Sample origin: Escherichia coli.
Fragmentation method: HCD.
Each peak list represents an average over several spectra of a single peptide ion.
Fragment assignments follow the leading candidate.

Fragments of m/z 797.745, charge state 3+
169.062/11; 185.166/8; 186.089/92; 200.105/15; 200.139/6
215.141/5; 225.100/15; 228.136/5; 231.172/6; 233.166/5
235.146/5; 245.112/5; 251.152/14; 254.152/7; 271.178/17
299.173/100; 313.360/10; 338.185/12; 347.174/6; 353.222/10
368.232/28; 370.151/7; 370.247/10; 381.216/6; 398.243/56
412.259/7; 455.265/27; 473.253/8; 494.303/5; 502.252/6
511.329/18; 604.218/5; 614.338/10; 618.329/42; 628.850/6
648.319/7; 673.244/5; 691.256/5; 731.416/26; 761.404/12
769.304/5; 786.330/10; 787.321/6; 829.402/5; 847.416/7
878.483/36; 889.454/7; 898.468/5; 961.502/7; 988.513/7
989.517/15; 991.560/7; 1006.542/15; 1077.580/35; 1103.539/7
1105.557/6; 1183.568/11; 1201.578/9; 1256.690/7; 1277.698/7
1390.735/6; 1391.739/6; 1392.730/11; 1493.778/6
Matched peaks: 231.172 = y2 +LV | 368.232 = y3 +H | 455.265 = y4 +S | 228.136 = y4++ | 618.329 = y5 +Y | 731.416 = y6 +I | 878.483 = y7 +F | 1006.542 = y8 +Q | 1077.580 = y9 +A | 1277.698 = y11 +SI | 1392.730 = y12 +D | 1493.778 = y13 +T | 186.089 = b2 +AN | 299.173 = b3 +I | 398.243 = b4 +V | 511.329 = b5 +I | 898.468 = b9 | 1201.578 = b12 +TDS | 989.517 = y8-NH3 | 169.062 = b2-NH3 | 381.216 = b4-NH3 | 494.303 = b5-NH3 | 1183.568 = b12-H2O | 271.178 = a3 | 370.247 = a4 | 200.105 = int AQ | 225.100 = int SH | 251.152 = int HL | 338.185 = int SHL | 347.174 = int AQF
Top candidate: ANIVIGDNTTDSIAQFIYSHLV (prob. 0.99)
Mods: none